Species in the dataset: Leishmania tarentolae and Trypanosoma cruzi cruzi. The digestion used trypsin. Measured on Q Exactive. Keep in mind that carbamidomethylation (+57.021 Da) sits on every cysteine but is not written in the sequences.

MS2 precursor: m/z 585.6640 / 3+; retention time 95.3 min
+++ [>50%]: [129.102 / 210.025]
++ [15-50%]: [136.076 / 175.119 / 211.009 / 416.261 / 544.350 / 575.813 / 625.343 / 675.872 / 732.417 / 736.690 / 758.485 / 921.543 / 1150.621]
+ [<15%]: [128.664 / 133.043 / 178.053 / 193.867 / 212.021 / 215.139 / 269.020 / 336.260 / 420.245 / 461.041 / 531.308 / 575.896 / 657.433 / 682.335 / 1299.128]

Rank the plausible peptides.
1. YKITVNDYTIKAVAR, very high, 99%

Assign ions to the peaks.
y1 at 175.12; y4 at 416.26; y5 at 544.35; y6 at 657.43; y7 at 758.49; y8 at 921.54; y10 at 1150.62; y10++ at 575.81; y11++ at 625.34; y12++ at 675.87; y13++ at 732.42; y14+++ at 531.31; int(IT) at 215.14; imm Y at 136.08